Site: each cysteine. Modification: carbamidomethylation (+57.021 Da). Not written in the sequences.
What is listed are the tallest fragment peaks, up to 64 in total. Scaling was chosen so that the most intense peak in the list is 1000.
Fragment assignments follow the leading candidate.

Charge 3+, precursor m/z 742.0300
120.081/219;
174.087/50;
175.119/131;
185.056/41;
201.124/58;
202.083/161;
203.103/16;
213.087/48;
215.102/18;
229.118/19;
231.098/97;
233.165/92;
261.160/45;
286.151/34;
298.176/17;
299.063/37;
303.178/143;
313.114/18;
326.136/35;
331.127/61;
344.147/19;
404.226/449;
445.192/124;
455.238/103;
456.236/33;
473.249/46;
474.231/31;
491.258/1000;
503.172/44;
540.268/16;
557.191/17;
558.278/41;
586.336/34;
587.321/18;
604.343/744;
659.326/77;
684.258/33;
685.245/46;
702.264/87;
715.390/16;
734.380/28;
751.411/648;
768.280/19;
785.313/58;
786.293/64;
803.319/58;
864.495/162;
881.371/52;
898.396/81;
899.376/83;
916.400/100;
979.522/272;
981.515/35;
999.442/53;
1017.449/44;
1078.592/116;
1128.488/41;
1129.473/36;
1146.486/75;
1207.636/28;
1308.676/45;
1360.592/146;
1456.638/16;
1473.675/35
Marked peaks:
120.081  F immonium
174.087  a2
175.119  y1
185.056  b2-NH3
201.124  internal IS
202.083  b2
203.103  internal TE-CO
213.087  internal TE-H2O
215.102  internal VD
229.118  internal EV
231.098  internal TE
233.165  internal LF-CO
261.160  internal LF
286.151  y2-NH3
303.178  y2
313.114  b3-H2O
326.136  internal EVD-H2O
331.127  b3
344.147  internal EVD
404.226  y3
445.192  internal TEVD
473.249  y4-H2O
474.231  y4-NH3
491.258  y4
503.172  b5
586.336  y5-H2O
587.321  y5-NH3
604.343  y5
684.258  b7-H2O
685.245  b7-NH3
702.264  b7
734.380  y6-NH3
751.411  y6
785.313  b8-H2O
786.293  b8-NH3
803.319  b8
864.495  y7
898.396  b9-H2O
899.376  b9-NH3
916.400  b9
979.522  y8
999.442  b10-H2O
1017.449  b10
1078.592  y9
1128.488  b11-H2O
1129.473  b11-NH3
1146.486  b11
1207.636  y10
1308.676  y11
1360.592  b13
1456.638  b14-NH3
1473.675  b14
Proposed peptide: NSEGDAQTLTEVDLFISTQR
Match probability: 99%
Chemical formula: C93H150N26O37; Observed mass: 2223.068 Da; Residues the ladder does not order: N1-S2, G4-D5, A6-Q7

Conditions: Biological source: Homo sapiens. Fragmentation: HCD.